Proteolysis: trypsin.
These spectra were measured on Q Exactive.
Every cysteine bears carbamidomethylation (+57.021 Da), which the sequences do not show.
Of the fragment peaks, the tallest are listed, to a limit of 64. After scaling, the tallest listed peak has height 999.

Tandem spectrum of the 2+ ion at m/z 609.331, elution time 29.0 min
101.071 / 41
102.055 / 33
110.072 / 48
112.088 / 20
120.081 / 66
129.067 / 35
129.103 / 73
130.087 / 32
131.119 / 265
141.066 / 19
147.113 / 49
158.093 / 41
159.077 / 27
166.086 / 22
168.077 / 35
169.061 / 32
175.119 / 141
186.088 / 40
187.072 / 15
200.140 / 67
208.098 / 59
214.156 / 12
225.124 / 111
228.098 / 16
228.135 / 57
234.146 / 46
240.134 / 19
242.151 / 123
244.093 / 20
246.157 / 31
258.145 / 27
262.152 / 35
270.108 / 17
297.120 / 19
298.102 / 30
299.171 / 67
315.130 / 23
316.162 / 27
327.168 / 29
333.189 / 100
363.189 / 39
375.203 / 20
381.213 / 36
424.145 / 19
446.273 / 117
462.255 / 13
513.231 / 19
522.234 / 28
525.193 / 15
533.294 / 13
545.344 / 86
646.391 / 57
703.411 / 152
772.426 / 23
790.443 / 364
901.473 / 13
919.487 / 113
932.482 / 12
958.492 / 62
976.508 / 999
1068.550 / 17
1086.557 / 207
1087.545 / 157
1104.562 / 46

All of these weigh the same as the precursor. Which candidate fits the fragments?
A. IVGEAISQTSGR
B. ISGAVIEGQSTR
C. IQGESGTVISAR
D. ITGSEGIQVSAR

Pick C, IQGESGTVISAR. A count of matched b and y ions gives 2 for A, 3 for B, 13 for C and 4 for D.

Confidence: very high
Peak assignments: 101.07 Q immonium, 102.06 E immonium, 112.09 R-NH3 immonium, 141.07 GT-H2O internal, 158.09 y1-NH3, 159.08 GT internal, 169.06 GE-H2O internal, 175.12 y1, 186.09 QG internal, 187.07 GE internal, 214.16 a2, 225.12 b2-NH3, 240.13 GTV-H2O internal, 242.15 b2, 246.16 y2, 258.15 GTV internal, 297.12 QGE-H2O internal, 299.17 b3, 315.13 QGE internal, 316.16 y3-NH3, 333.19 y3, 446.27 y4, 545.34 y5, 646.39 y6, 703.41 y7, 772.43 y8-H2O, 790.44 y8, 901.47 y9-H2O, 919.49 y9, 958.49 y10-H2O, 976.51 y10, 1086.56 y11-H2O, 1087.55 y11-NH3, 1104.56 y11
Probable second peptide in the scan: AGDDASGLAVSEK, charge 2, m/z 610.30; its peaks: 129.07 b2, 147.11 y1, 244.09 b3, 363.19 y3, 462.26 y4, 533.29 y5